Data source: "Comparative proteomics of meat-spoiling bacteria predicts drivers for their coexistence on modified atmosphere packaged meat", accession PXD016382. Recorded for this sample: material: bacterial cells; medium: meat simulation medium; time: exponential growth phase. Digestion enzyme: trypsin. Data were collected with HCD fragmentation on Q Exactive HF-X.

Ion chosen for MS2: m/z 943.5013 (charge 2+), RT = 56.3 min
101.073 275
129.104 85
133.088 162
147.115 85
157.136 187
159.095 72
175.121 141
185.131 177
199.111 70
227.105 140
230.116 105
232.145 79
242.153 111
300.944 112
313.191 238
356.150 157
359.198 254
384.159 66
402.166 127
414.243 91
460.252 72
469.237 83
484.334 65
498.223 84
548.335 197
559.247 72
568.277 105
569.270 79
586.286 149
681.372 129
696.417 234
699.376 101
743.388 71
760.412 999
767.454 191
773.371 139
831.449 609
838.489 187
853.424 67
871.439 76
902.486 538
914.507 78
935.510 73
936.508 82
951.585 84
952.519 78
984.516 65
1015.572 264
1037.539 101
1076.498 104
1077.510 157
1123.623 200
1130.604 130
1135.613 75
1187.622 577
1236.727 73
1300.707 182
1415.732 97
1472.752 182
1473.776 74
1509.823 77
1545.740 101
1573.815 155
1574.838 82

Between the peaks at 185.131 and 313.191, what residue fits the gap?
gap=128.060; residue=glutamine (Q); residue mass=128.059

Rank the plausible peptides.
ALQTGDLGDLAAPDLM[Oxidation]IR
Assignment confidence: 0.99

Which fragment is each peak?
imm(Q) (101.07), a2+ (157.14), y1+ (175.12), b2+ (185.13), int. QT (230.12), int. LQ (242.15), b3+ (313.19), int. QTGD (402.17), b4+ (414.24), y4+ (548.34), b6-H2O+ (568.28), b6-NH3+ (569.27), b6+ (586.29), b7-H2O+ (681.37), y6-CH4SO+ (696.42), b7+ (699.38), y6-NH3+ (743.39), y6+ (760.41), y7-CH4SO+ (767.45), y7+ (831.45), y8-CH4SO+ (838.49), b9-H2O+ (853.42), y8+ (902.49), b10+ (984.52), y9+ (1015.57), b11-H2O+ (1037.54), y11-CH4SO+ (1123.62), y10+ (1130.60), y11+ (1187.62), y12+ (1300.71), y13+ (1415.73), y14+ (1472.75), y15+ (1573.82)

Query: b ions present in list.
b2, b3, b4, b6, b7 and b10.

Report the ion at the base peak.
At m/z 760.412 the ion is y6+, which denotes the last 6 residues (PDLMIR), charge 1+.

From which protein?
Isoprenyl transferase (C122C_1808, A0ABM9V062, Leuconostoc gasicomitatum), residues 182 to 199; number of other genes with the same peptide: 1.